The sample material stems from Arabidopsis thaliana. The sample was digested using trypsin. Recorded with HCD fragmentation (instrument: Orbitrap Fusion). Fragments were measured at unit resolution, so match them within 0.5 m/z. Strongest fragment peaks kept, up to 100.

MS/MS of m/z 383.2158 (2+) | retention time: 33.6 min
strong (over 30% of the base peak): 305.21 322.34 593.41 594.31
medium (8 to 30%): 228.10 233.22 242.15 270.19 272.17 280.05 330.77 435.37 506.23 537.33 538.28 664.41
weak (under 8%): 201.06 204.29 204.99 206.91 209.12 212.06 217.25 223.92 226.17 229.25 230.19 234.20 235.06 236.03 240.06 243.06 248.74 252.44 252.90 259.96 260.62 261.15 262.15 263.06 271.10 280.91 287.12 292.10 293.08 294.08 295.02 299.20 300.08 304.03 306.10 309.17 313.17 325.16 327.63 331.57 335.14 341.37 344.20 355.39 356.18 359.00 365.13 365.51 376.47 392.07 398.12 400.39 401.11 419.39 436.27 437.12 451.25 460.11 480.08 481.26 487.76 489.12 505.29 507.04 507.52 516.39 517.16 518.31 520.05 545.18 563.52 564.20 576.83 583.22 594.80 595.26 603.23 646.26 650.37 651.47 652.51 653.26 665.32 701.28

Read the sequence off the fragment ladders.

A neutral mass of 764.417 Da follows from the precursor at m/z 383.2158 with charge 2+.

y series | from C-terminus | start H2O + H+ (19.018):
y2 322.34: +303.32 = a gap (could be F + R, or M(+15.99) + R, in either order)
y3 435.37: +113.03 = L/I
y4 506.23: +70.86 = A
y5 593.41: +87.18 = S
y6 664.41: +71.00 = A
Spacing between the final y ion and MH+: 101.01 = T

So far the sequence reads TASAL[303.32], with masses in place of the unread parts. I and L are not distinguished.

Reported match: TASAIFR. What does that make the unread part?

303.32 = FR (calculated 303.170)
Peptide mass: 764.418 Da (calculated).

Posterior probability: 98%
Fragment ions:
y2: 322.34
y3: 435.37
y4: 506.23
y5: 593.41
y6: 664.41
y2-NH3: 305.21
b3-H2O: 242.15
y3 M+1: 436.27
y4 M+1: 507.04
y6 M+1: 665.32